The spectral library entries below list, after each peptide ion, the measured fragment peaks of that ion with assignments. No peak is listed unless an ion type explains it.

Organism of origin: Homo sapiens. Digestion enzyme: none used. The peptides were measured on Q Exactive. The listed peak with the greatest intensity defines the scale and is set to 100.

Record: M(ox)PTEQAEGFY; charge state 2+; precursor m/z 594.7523
136.076 100 immonium Y
182.081 100 y1
329.150 23 y2
456.212 13 int(PTEQ)
475.183 18 b4
527.247 11 int(PTEQA)
603.245 16 b5
656.291 9 int(PTEQAE)
674.282 22 b6
796.349 24 b8-CH4SO
803.326 14 b7
842.332 20 b8-H2O
860.348 59 b8
Assignment confidence: near certain

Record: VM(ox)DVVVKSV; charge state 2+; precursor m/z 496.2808
183.113 18 b2-CH4SO
187.108 13 y2-H2O
199.144 8 int(VV)
205.119 45 y2
215.103 21 int(DV)
228.170 49 int(VK)
247.111 39 b2
263.070 23 int(M(ox)D)
298.139 13 b3-CH4SO
298.214 4 int(VVV)
314.171 81 int(DVV)
315.204 9 y3-H2O
327.238 10 int(VVK)
333.213 97 y3
334.142 4 a3
362.137 100 b3
397.206 9 b4-CH4SO
413.239 37 int(DVVV)
414.275 13 y4-H2O
426.308 5 int(VVVK)
432.281 55 y4
433.212 39 a4
461.206 82 b4
513.343 10 y5-H2O
531.350 49 y5
532.281 14 a5
542.264 6 b5-H2O
560.274 59 b5
595.344 24 b6-CH4SO
630.418 27 y6
659.346 11 b6
723.435 4 b7-CH4SO
727.434 5 y7-H2O
745.445 95 y7
828.479 16 y8-CH4SO
856.458 9 b8-H2O
874.467 7 b8
892.481 74 y8
Assignment confidence: near certain

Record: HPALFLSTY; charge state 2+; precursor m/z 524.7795
120.081 26 immonium F
136.076 73 immonium Y
182.081 100 y1
189.087 10 int(ST)
235.119 43 b2
265.119 12 y2-H2O
282.182 13 int(PAL)
283.129 41 y2
288.146 26 b3-H2O
306.156 6 b3
332.197 6 int(ALF)
391.243 6 a4
419.239 21 b4
429.249 22 int(PALF)
538.313 10 a5
542.333 14 int(PALFL)
548.298 17 b5-H2O
566.309 77 b5
651.395 12 a6
661.385 26 b6-H2O
679.391 43 b6
748.414 59 b7-H2O
766.425 17 b7
849.470 26 b8-H2O
Assignment confidence: near certain

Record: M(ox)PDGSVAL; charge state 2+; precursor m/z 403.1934
132.102 100 y1
181.097 7 b2-CH4SO
203.139 43 y2
245.095 8 b2
270.109 13 int(PDG)
360.121 7 b3
417.143 29 b4
440.174 10 b5-CH4SO
456.210 11 int(PDGSV)
476.178 12 a5
486.165 42 b5-H2O
504.174 55 b5
527.246 8 int(PDGSVA)
539.248 24 b6-CH4SO
575.247 20 a6
585.234 76 b6-H2O
603.244 42 b6
610.283 33 b7-CH4SO
656.271 12 b7-H2O
674.283 16 b7
Assignment confidence: near certain

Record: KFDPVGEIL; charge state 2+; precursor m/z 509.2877
120.081 7 immonium F
132.102 19 y1
169.133 2 int(PV-CO)
187.071 7 int(GE)
197.129 3 int(PV)
245.186 11 y2
254.149 3 int(PVG)
276.171 1 b2
286.140 1 int(VGE)
300.156 2 int(GEI)
312.155 3 int(DPV)
373.185 3 b3-H2O
383.193 11 int(PVGE)
391.197 14 b3
488.250 2 b4
496.276 4 int(PVGEI)
559.324 2 a5
587.319 14 b5
626.325 1 b6-H2O
627.368 2 y6
644.340 12 b6
745.388 9 a7
755.370 12 b7-H2O
773.381 100 b7
858.472 12 a8
868.452 5 b8-H2O
886.467 28 b8
Assignment confidence: near certain

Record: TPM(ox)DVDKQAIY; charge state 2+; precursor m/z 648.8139
136.076 13 immonium Y
157.133 9 int(AI-CO)
171.113 12 a2
181.098 3 b2-H2O
182.081 27 y1
185.129 8 int(AI)
199.108 11 b2
245.097 8 int(PM(ox))
263.070 7 int(M(ox)D)
295.166 16 y2
360.121 9 int(PM(ox)D)
457.208 7 b8-H2O++
466.215 9 b8++
560.241 14 b5
598.289 15 y10++
675.263 18 b6
737.378 11 y6
803.356 12 b7
931.423 11 b8
951.483 7 y8
984.448 24 b9-H2O
1002.454 100 b9
1051.542 7 b10-CH4SO
1296.616 23 prec
Assignment confidence: near certain